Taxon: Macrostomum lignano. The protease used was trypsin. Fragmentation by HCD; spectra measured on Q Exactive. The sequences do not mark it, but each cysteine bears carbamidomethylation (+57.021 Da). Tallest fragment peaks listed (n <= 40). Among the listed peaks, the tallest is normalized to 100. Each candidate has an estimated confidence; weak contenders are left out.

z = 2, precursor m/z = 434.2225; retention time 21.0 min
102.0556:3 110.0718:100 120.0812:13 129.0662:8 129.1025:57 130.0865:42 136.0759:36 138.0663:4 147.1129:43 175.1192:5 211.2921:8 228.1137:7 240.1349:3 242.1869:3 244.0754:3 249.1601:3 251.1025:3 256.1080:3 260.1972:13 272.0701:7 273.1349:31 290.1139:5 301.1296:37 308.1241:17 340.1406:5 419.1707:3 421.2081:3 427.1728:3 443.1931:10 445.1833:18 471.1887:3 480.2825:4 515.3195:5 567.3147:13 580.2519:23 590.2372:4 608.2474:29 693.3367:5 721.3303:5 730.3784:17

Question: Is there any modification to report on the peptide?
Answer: No, none to report.

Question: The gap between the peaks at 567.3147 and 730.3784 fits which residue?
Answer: Gap 163.0637: tyrosine (Y), residue mass 163.0633.

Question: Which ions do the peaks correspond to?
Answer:
ion	m/z
imm H	110.0718
y1-18	129.1025
y1-17	130.0865
imm Y	136.0759
y1	147.1129
y2-18	242.1869
int YS	251.1025
y2	260.1972
a2	273.1349
int YSG-18	290.1139
b2	301.1296
int YSG	308.1241
int SGYL	421.2081
b4-18	427.1728
b4	445.1833
int YSGY	471.1887
y4	480.2825
y5	567.3147
a5	580.2519
b5-18	590.2372
b5	608.2474
a6	693.3367
b6	721.3303
y6	730.3784

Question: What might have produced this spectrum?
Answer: HYSGYLK, 0.99